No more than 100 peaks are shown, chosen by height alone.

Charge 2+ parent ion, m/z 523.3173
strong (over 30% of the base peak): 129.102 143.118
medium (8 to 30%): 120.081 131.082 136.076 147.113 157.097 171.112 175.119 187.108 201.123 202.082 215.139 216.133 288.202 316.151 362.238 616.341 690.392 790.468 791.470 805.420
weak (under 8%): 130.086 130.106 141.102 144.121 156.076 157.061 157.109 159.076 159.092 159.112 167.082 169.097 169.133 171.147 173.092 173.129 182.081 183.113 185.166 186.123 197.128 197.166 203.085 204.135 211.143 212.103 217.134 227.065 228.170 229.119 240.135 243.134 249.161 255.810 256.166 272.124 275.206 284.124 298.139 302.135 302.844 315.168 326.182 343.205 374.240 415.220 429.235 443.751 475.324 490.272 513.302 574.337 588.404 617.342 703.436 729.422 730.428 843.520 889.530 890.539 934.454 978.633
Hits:
- GVVSDLISKK [0.99]
Mods: none
Molecular formula: C46H84N12O15
Theoretical neutral mass: 1044.6179 Da
Mass error: +2.0 ppm
Share of listed intensity explained: 35%
Cleavages seen: 8 of 9
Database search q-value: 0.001
Peptide ends: one end was not made by the enzyme
Fragment ions:
mz,ion
129.102,a(2)
130.086,y(1)-NH3
130.106,a(2) M+1
147.113,y(1)
157.097,b(2)
228.170,a(3)
256.166,b(3)
275.206,y(2)
284.124,int(VSD-H2O)
298.139,int(SDL-H2O)
302.135,int(VSD)
316.151,int(SDL)
362.238,y(3)
415.220,int(VSDL)
429.235,int(SDLI)
475.324,y(4)
588.404,y(5)
703.436,y(6)
790.468,y(7)
791.470,y(7) M+1
889.530,y(8)
890.539,y(8) M+1

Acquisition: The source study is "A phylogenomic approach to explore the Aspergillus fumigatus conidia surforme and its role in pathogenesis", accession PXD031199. Conditions of this sample: material: conidial surface peptides (trypsin shaving); medium: potato dextrose agar. Digestion protease: trypsin. The instrument used was Q Exactive HF.